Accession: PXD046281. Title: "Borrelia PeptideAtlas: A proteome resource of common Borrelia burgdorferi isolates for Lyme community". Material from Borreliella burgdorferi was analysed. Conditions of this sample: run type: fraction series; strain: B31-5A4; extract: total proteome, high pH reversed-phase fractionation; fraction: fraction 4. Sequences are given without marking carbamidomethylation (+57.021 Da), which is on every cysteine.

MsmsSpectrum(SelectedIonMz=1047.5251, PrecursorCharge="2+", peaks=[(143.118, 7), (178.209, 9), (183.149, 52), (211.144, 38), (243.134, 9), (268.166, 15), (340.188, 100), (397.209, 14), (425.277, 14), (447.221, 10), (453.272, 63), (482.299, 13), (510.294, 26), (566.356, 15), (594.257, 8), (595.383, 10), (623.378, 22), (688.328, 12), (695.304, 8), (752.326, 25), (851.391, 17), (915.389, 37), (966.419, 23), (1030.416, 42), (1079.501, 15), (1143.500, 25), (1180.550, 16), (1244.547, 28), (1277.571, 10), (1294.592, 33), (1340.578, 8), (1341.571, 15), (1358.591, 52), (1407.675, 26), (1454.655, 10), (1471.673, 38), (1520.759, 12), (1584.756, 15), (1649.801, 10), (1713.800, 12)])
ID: GIPIEIINTIDYGTM[+15.9949]NGEK [confident]
Modified residues: oxidation on M15
Elemental formula: C91H148N22O32S
Mass error: +0.3 ppm
Order not fixed by the main ion series: G1-P3, N16-K19
Assigned peaks: 143.118: a2; 183.149: int(IP-CO); 211.144: int(IP); 243.134: int(IE); 268.166: b3; 340.188: int(PIE); 447.221: y4; 453.272: int(IPIE); 482.299: a5; 510.294: b5; 566.356: int(PIEII); 594.257: y5; 595.383: a6; 623.378: b6; 688.328: y7-CH4SO; 695.304: y6; 752.326: y7; 851.391: y8-CH4SO; 915.389: y8; 966.419: y9-CH4SO; 1030.416: y9; 1079.501: y10-CH4SO; 1143.500: y10; 1180.550: y11-CH4SO; 1244.547: y11; 1294.592: y12-CH4SO; 1340.578: y12-H2O; 1341.571: y12-NH3; 1358.591: y12; 1407.675: y13-CH4SO; 1454.655: y13-NH3; 1471.673: y13; 1520.759: y14-CH4SO; 1584.756: y14; 1649.801: y15-CH4SO; 1713.800: y15